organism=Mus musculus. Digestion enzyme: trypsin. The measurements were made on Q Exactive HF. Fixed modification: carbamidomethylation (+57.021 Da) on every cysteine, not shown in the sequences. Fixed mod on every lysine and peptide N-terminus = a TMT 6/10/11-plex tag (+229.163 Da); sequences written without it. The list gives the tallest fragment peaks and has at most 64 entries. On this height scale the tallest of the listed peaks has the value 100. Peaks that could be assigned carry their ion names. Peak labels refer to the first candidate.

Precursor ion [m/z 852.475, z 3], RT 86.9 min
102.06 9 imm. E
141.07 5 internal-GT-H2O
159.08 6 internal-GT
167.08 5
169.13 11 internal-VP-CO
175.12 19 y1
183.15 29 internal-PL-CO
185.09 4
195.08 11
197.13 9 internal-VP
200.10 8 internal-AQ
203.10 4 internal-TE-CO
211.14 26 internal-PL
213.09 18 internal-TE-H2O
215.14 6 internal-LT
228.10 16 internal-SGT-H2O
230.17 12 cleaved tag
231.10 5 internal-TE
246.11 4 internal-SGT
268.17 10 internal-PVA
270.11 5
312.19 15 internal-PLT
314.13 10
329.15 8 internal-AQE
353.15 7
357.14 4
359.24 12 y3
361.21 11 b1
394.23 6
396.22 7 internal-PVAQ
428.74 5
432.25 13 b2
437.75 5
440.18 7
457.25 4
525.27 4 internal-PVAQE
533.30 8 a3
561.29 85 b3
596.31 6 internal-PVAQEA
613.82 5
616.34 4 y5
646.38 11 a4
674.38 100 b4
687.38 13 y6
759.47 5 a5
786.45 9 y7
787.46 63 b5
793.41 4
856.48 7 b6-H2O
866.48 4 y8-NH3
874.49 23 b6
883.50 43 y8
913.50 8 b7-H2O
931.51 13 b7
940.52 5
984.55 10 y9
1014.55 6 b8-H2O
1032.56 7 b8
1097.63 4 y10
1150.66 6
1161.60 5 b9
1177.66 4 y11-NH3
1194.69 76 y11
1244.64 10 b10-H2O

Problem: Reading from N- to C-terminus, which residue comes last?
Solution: Arginine, symbol R.

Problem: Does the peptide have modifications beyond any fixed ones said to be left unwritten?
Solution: No.

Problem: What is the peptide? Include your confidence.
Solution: MAEILSGTETVPLTPVAQEALR [high, 99%]

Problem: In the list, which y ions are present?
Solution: y1, y3, y5, y6, y7, y8, y9, y10 and y11.